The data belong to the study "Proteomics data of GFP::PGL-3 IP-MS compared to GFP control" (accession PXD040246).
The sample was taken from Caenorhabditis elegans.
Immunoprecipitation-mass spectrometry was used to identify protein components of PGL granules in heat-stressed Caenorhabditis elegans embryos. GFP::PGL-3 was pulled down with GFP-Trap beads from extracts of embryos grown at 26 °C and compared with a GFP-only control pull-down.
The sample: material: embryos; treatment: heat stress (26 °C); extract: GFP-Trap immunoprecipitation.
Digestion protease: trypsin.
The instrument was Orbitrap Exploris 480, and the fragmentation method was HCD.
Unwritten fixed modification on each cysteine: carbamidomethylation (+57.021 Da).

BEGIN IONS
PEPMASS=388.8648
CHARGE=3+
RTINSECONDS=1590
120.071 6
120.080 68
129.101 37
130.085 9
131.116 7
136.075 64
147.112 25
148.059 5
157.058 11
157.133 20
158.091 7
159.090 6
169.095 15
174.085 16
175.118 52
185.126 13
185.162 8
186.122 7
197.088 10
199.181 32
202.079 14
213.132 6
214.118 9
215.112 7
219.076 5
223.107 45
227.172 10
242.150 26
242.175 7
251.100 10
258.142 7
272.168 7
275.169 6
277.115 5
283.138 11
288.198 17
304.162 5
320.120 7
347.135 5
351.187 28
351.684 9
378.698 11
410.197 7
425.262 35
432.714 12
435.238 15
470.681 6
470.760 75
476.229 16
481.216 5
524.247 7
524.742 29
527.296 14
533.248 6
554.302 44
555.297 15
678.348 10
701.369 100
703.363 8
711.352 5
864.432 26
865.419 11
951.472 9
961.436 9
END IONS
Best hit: VNSYFEHIR, 99%
Mods: none
Error: +0.2 ppm
Share of listed intensity explained: 57%
Bond coverage: 8 of 8
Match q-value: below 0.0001
Protein: BACK domain-containing protein (CELE_F49E8.7, H2KZY3)
Residues: 86-94
Measured neutral mass: 1163.573 Da
Residues the ladder does not order: none
Assignments: 175.118 y1 | 288.198 y2 | 425.262 y3 | 213.132 y3 2+ | 554.302 y4 | 701.369 y5 | 351.187 y5 2+ | 864.432 y6 | 432.714 y6 2+ | 951.472 y7 | 476.229 y7 2+ | 533.248 y8 2+ | 214.118 b2 | 158.091 y1-NH3 | 524.247 y8-H2O 2+ | 524.742 y8-NH3 2+ | 197.088 b2-NH3 | 283.138 b3-H2O | 186.122 a2 | 174.085 NS-CO internal | 202.079 NS internal | 223.107 SY-CO internal | 251.100 SY internal | 277.115 FE internal | 120.080 imm F | 136.075 imm Y